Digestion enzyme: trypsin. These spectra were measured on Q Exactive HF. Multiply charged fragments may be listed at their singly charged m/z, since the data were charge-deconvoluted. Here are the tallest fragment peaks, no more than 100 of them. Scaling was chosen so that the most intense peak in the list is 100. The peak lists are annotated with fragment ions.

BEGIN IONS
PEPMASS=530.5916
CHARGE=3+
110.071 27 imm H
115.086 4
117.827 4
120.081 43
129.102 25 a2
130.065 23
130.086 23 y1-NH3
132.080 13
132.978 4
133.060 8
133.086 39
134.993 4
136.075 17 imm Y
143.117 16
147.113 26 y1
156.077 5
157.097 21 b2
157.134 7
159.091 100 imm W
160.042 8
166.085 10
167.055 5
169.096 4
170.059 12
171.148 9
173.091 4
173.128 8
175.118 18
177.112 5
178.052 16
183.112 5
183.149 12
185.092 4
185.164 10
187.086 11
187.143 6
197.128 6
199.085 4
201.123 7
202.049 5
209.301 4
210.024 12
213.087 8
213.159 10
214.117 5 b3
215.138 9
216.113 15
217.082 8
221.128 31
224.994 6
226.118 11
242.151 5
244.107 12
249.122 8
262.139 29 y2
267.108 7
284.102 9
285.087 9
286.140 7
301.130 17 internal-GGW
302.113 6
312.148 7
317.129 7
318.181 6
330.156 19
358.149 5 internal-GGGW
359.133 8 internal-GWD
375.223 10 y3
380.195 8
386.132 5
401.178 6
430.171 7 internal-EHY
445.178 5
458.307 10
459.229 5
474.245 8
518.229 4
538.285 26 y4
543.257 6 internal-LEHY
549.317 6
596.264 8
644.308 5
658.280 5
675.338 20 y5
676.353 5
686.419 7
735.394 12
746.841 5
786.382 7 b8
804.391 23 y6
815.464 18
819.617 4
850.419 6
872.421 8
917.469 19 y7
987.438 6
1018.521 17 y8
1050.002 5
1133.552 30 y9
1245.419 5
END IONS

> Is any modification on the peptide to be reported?
The answer is no.

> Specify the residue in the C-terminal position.
The residue is lysine (K).

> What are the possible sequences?
VGGGWDTLEHYLDK (confidence 99%)

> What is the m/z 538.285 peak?
The annotation at m/z 538.285 is y4, which stands for the last 4 residues (YLDK), charge 1+.

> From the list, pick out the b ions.
b2, b3 and b8.

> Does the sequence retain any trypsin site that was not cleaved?
Zero.